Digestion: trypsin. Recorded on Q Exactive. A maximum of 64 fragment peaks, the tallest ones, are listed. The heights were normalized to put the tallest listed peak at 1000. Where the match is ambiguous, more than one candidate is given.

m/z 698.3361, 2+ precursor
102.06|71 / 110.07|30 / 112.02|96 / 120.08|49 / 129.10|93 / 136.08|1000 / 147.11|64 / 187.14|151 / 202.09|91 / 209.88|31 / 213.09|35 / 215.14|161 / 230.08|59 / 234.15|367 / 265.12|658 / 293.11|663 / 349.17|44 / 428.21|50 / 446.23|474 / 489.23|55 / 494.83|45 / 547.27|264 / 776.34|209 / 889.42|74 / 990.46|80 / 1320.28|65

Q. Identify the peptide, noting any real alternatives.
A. YEITINDTPDSK (0.99)

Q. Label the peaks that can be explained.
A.
136.08 → imm Y
293.11 → b2+
265.12 → a2+
446.23 → y4+
234.15 → y2+
547.27 → y5+
776.34 → y7+
215.14 → int IT
187.14 → int IT-CO
129.10 → y1-H2O+
889.42 → y8+
102.06 → imm E
147.11 → y1+
230.08 → int ND
489.23 → b4-H2O+
349.17 → y3+
213.09 → int PD

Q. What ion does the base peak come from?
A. m/z 136.08 is due to imm Y, that is, the immonium ion of tyrosine.

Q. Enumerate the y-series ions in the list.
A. y1, y2, y3, y4, y5, y7 and y8.